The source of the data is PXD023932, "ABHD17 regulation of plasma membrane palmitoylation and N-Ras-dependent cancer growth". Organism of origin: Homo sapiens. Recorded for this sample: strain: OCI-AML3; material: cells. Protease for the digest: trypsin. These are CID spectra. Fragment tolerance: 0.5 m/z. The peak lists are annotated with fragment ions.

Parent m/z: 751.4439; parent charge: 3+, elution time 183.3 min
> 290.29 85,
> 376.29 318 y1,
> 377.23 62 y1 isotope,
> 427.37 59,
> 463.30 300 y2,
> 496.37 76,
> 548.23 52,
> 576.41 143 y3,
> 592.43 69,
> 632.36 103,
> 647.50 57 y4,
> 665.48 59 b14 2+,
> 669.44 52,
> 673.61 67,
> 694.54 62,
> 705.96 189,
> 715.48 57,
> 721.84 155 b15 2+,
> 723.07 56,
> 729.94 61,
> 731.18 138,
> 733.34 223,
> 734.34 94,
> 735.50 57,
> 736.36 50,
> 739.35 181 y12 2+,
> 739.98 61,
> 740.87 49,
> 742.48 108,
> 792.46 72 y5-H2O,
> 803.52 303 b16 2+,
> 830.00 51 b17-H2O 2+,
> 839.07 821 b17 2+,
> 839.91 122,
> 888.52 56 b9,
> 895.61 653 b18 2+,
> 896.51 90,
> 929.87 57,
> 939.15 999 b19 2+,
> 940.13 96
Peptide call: TGVTGPYVLGTGLILYALSK[+229.1629], probability 0.90
Calculated monoisotopic mass: 2251.3031 Da
Precursor mass error: +3.0 ppm
Explained intensity: 66%
Source protein: ATP synthase peripheral stalk subunit b, mitochondrial (ATP5PB, P24539)
Residues: 71-90
Protein's organism: Homo sapiens
Observed mass: 2251.310 Da
Order taken from the database: T1-V8, G10-I14